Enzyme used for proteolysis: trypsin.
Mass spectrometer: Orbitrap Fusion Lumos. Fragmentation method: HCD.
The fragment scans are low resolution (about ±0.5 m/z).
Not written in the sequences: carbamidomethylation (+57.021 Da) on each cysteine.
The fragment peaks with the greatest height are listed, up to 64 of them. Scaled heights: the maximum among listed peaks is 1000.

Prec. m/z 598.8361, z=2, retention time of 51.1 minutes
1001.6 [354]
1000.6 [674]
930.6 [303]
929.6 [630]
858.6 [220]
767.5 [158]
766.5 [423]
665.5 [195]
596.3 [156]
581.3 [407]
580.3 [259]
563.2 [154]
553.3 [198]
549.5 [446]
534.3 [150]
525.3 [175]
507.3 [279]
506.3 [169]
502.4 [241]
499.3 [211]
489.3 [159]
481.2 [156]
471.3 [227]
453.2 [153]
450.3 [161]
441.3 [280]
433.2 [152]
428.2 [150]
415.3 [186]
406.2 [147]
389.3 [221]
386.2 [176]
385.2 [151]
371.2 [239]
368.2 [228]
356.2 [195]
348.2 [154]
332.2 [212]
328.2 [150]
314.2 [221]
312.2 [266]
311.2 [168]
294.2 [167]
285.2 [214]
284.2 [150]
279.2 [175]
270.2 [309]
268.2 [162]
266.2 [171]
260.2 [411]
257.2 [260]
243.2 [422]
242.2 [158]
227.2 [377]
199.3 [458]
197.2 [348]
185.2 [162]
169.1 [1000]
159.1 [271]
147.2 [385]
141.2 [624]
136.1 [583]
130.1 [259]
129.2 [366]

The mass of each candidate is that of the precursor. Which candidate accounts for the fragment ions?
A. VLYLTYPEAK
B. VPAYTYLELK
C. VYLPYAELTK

Best fit: B
Looking at matched b and y ions, we get 3 for A, 11 for B and 2 for C.

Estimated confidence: 99%
Labelled peaks: 129.2 y1-H2O; 136.1 immonium Y; 147.2 y1; 169.1 a2; 197.2 b2; 242.2 y2-H2O; 260.2 y2; 268.2 b3; 389.3 y3; 502.4 y4; 549.5 y9(2+); 665.5 y5; 766.5 y6; 767.5 y6 M+1; 929.6 y7; 930.6 y7 M+1; 1000.6 y8; 1001.6 y8 M+1